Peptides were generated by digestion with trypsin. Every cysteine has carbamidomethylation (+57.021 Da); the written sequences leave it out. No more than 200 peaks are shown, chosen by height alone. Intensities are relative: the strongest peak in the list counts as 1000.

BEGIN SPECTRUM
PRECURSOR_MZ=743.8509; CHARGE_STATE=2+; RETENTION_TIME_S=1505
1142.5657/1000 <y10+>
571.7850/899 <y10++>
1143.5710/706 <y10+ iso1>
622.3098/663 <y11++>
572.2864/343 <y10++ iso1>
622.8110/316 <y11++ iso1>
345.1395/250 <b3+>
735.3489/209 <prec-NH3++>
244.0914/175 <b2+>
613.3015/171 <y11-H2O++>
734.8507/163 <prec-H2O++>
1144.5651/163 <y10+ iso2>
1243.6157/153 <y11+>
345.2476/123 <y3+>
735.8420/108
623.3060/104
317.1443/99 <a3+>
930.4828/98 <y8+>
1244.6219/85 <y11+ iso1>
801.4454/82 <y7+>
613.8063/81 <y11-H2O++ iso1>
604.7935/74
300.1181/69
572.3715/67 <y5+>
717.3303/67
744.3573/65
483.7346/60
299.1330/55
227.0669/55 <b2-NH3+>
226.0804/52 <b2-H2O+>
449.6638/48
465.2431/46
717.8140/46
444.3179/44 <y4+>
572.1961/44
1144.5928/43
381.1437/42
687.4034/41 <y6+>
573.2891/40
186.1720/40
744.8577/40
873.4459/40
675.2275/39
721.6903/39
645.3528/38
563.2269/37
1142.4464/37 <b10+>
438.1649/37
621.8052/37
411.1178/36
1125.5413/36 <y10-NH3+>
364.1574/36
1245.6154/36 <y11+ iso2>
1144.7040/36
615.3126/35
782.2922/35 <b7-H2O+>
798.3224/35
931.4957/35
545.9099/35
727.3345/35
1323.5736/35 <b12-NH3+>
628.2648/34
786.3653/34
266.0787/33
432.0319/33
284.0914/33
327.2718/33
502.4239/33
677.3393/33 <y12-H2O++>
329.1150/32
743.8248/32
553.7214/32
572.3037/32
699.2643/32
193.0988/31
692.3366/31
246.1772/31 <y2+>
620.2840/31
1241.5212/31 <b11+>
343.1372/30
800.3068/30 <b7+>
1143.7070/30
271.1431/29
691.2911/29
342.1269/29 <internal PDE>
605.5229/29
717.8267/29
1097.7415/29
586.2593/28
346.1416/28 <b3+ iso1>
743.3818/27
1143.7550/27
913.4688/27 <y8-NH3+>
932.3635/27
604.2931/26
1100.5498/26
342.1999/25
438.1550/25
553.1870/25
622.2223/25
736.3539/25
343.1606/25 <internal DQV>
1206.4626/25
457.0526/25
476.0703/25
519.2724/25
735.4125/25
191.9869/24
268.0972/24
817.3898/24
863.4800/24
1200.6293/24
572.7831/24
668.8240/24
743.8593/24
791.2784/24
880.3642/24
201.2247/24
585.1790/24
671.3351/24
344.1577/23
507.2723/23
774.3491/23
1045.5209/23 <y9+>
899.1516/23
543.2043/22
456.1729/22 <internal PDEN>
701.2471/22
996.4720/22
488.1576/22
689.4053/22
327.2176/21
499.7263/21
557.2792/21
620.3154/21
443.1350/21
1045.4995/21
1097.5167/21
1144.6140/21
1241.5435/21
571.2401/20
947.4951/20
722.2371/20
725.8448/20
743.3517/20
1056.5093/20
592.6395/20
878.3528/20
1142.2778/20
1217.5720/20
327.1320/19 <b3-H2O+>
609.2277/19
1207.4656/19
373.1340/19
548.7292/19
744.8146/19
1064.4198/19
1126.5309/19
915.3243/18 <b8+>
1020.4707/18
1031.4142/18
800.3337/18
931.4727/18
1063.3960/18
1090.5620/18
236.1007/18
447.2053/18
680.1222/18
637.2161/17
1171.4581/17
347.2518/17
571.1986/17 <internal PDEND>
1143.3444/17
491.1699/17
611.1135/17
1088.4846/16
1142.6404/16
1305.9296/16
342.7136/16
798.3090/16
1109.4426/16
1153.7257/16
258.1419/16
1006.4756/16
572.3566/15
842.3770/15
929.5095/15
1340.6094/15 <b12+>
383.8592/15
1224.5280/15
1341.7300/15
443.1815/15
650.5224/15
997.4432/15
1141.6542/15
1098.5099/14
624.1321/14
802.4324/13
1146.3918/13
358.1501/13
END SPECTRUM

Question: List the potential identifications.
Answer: DQTPDENDQVVVK
Confidence: 0.99
Alternative assignments: none found

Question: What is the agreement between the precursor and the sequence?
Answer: Referenced to the computed m/z of 743.8546, the error is -5.0 ppm.